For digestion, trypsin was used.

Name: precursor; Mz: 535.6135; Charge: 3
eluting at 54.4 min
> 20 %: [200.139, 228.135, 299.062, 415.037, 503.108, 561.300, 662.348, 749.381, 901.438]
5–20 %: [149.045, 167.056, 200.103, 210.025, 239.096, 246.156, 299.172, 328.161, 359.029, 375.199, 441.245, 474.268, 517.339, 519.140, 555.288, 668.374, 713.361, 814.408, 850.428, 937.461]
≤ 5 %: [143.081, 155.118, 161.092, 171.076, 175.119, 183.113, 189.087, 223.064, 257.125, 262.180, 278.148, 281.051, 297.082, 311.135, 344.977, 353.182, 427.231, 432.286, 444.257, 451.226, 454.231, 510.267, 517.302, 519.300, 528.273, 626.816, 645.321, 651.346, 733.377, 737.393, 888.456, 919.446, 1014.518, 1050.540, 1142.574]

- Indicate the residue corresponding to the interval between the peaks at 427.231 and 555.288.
  The interval measures 128.057 and matches glutamine (Q), residue mass 128.059.

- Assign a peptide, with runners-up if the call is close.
  NLAQQLSTSTSVEAR - almost certain, 99%

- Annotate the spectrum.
  161.09 [internal-ST-CO]; 171.08 [internal-ST-H2O]; 175.12 [y1]; 189.09 [internal-ST]; 200.10 [internal-AQ]; 200.14 [a2]; 228.14 [b2]; 246.16 [y2]; 257.13 [internal-QQ]; 299.17 [b3]; 328.16 [internal-AQQ]; 375.20 [y3]; 427.23 [b4]; 441.25 [internal-LAQQ]; 474.27 [y4]; 555.29 [b5]; 561.30 [y5]; 645.32 [y6-NH3]; 651.35 [b6-NH3]; 662.35 [y6]; 668.37 [b6]; 737.39 [b7-H2O]; 749.38 [y7]; 850.43 [y8]; 919.45 [y9-H2O]; 937.46 [y9]; 1050.54 [y10]

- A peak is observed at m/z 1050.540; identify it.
  The identity of the m/z 1050.540 peak is y10: the last 10 residues (LSTSTSVEAR), charge 1+.

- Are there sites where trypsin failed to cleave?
  Zero missed sites.